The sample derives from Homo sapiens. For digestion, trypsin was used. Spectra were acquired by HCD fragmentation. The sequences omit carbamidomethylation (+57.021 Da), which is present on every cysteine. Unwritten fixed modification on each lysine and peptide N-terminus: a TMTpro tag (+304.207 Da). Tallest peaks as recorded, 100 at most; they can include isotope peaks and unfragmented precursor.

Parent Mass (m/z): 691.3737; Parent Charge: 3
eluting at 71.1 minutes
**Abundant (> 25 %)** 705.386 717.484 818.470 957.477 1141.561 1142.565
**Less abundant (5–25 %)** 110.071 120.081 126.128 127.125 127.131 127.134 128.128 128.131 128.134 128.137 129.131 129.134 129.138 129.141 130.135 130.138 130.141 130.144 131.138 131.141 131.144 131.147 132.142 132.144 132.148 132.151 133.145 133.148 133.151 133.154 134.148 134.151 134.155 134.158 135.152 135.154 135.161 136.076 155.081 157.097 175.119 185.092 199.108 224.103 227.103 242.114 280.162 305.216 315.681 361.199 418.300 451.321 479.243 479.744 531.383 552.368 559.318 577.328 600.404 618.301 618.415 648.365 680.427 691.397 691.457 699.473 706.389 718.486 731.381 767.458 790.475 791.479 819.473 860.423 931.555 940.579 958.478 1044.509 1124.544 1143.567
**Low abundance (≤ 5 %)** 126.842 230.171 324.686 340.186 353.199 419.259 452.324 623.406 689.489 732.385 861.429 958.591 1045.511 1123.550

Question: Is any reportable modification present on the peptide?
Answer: No, nothing to report.

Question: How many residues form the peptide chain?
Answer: Residues: 16.

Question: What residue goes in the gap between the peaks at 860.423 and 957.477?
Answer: The gap equals 97.054 and corresponds to proline (P), which has a residue mass of 97.053.

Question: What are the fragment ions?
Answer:
175.119	y1 +R
361.199	y2 +W
618.301	y4 +QE
731.381	y5 +L
860.423	y6 +E
957.477	y7 +P
479.243	y7²⁺
1044.509	y8 +S
1141.561	y9 +P
419.259	b1 +N
577.328	b3 +GT
648.365	b4 +A
705.386	b5 +G
818.470	b6 +L
931.555	b7 +I
1123.550	y9-H2O
1124.544	y9-NH3
559.318	b3-H2O
790.475	a6
157.097	internal PS-CO
185.092	internal PS
199.108	internal PE-CO
227.103	internal PE
340.186	internal PEL
305.216	intact tag
126.128	reporter
127.125	reporter
127.131	reporter
127.134	reporter
128.128	reporter
128.131	reporter
128.134	reporter
128.137	reporter
129.131	reporter
129.134	reporter
129.138	reporter
129.141	reporter
130.135	reporter
130.138	reporter
130.141	reporter
130.144	reporter
131.138	reporter
131.141	reporter
131.144	reporter
131.147	reporter
132.142	reporter
132.144	reporter
132.148	reporter
132.151	reporter
133.145	reporter
133.148	reporter
133.151	reporter
133.154	reporter
134.148	reporter
134.151	reporter
134.155	reporter
134.158	reporter
135.152	reporter
135.154	reporter
135.161	reporter
479.744	y7²⁺ 13C
706.389	b5 13C
732.385	y5 13C
791.479	a6 13C
819.473	b6 13C
861.429	y6 13C
958.478	y7 13C
1045.511	y8 13C
1142.565	y9 13C
1143.567	y9 13C2

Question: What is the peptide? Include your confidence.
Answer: NGTAGLIPSPELQEWR
How sure: almost certain